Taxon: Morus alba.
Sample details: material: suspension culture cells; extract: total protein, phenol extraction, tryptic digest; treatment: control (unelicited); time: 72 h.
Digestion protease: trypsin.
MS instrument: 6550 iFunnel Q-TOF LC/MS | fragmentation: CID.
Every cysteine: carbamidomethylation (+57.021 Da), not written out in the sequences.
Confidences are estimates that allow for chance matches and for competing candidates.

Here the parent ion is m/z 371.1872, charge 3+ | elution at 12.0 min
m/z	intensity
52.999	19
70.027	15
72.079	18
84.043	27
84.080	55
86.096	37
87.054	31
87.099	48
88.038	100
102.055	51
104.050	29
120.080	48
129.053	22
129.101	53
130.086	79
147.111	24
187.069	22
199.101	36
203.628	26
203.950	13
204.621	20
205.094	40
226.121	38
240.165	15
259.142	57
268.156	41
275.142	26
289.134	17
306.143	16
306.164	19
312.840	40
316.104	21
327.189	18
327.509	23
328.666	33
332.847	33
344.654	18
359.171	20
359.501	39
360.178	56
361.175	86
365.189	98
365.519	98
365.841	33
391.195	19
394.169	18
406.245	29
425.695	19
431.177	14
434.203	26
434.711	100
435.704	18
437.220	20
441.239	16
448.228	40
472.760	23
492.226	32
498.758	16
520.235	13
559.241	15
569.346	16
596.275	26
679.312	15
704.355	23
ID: DKFGEEMKK
Estimated confidence: 99%
Modified residues: none | Calculated mass: 1110.5379 Da | Share of listed intensity explained: 41% | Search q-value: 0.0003 | Protein match: Adenosine kinase (L484_013051, W9SI26) | Residues the ladder does not order: G4-E5, M7-K8
Assignments: immonium E-H2O at 84.043, immonium K-NH3 at 84.080, a1+ at 88.038, immonium E at 102.055, immonium M at 104.050, immonium F at 120.080, y1-H2O+ at 129.101, y1-NH3+ at 130.086, y1+ at 147.111, y3++ at 203.628, b2-H2O+ at 226.121, y4-H2O++ at 259.142, b5++ at 289.134, b6-H2O++ at 344.654, y6++ at 361.175, b3+ at 391.195, y3+ at 406.245, y7++ at 434.711, y8++ at 498.758, b5-H2O+ at 559.241